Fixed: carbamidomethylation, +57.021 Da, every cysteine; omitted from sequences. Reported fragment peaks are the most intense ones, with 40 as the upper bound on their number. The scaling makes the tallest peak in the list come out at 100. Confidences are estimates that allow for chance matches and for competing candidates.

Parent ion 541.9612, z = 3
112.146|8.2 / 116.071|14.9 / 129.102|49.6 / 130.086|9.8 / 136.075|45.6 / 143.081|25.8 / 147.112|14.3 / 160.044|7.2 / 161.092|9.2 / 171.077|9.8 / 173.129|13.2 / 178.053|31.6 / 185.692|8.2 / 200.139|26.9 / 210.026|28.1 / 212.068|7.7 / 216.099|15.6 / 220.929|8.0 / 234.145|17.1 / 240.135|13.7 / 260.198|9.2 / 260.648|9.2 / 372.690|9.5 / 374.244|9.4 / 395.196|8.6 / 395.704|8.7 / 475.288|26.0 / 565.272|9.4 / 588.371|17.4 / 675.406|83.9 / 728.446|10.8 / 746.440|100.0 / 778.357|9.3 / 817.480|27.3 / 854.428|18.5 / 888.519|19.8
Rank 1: QKYSTQAAASITNIK (very high)
PTMs: none; Calculated monoisotopic mass: 1622.8628 Da; Share of listed intensity explained: 64%; Bond coverage: 9 of 14; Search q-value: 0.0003; Protein match: Tetratricopeptide repeat-containing protein (SAMN05444388_105333, A0A1M5PDG3); Protein positions: 104-118; Species: Flavobacterium johnsoniae; Order not fixed by the main ion series: Q1-Q6
Assignments:
129.102,y_1-H2O
130.086,y_1-NH3
136.075,imm Y
143.081,int. AA
147.112,y_1
216.099,int. TN
240.135,b_2-NH3
260.198,y_2
374.244,y_3
395.196,b_7-H2O++
475.288,y_4
588.371,y_5
675.406,y_6
746.440,y_7
817.480,y_8
888.519,y_9

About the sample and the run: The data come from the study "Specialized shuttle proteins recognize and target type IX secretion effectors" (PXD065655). The sample comes from Flavobacterium johnsoniae. The sample: strain: CJ1827 (streptomycin-resistant derivative of ATCC 17061); material: cell lysate; medium: Casitone Yeast Extract (CYE); extract: anti-GFP co-immunoprecipitation after DSSO cross-linking. Protease used: trypsin. Instrument of acquisition: Q Exactive Plus. Fragment m/z values are singly charged equivalents where a charge could be assigned, and as recorded otherwise.